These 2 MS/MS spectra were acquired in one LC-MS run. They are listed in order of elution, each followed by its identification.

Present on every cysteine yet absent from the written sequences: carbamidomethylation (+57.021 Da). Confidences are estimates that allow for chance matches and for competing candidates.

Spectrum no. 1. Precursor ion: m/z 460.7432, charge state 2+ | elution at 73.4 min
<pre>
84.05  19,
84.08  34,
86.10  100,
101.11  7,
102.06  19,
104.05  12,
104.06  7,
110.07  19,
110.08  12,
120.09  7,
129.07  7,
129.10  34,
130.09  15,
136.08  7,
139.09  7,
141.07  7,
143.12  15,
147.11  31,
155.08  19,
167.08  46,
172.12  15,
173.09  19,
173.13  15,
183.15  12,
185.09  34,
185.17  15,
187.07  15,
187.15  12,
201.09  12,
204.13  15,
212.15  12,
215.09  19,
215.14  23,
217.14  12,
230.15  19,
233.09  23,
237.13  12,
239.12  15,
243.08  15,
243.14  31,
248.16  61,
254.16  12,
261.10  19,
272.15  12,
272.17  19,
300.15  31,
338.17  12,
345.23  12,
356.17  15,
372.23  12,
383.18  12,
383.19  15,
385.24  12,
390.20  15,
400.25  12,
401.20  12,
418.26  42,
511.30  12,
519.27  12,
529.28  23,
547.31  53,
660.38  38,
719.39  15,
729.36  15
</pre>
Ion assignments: 147.11 y1 +K; 248.16 y2 +T; 418.26 y4 +GL; 547.31 y5 +E; 660.38 y6 +I; 261.10 b2 +EM; 129.10 y1-H2O; 130.09 y1-NH3; 230.15 y2-H2O; 400.25 y4-H2O; 529.28 y5-H2O; 243.08 b2-H2O; 356.17 b3-H2O; 102.06 a1; 233.09 a2; 300.15 internal-IEG; 401.20 internal-EGLT; 101.11 imm. K; 104.05 imm. M
Ranked matches:
  EMIEGLTK	90%
Protein match: Sec translocon accessory complex subunit YajC (yajC, Q9ZJ67)

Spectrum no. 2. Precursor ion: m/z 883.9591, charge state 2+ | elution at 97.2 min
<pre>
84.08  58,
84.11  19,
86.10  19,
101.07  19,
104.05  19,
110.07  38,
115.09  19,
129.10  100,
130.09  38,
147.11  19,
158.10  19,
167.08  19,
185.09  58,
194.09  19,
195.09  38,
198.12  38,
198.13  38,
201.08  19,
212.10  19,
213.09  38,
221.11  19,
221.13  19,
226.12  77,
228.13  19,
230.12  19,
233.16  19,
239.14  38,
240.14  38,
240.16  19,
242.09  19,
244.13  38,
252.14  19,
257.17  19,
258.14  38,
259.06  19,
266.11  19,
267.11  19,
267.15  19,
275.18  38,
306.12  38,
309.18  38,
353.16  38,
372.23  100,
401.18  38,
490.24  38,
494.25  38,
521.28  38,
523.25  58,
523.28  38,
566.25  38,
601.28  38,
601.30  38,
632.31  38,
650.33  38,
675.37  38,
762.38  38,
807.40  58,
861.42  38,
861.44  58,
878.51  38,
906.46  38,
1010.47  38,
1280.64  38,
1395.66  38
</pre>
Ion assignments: 147.11 y1 +K; 275.18 y2 +Q; 372.23 y3 +P; 601.30 y5 +ND; 861.44 y7 +FI; 257.17 b3 +AKG; 523.25 b5 +EH; 807.40 b8 +GLN; 906.46 b9 +V; 1280.64 b12 +FIN; 1395.66 b13 +D; 129.10 y1-H2O; 258.14 y2-NH3; 239.14 b3-H2O; 240.14 b3-NH3; 675.37 b7-H2O; 632.31 b12-NH3^2+; 101.07 imm. Q; 110.07 imm. H
Ranked matches:
  AKGEHGLNVFINDPQK	99%

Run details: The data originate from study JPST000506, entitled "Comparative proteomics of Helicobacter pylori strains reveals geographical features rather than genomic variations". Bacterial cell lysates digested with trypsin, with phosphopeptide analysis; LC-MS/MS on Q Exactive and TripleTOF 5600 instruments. The sample was digested using trypsin.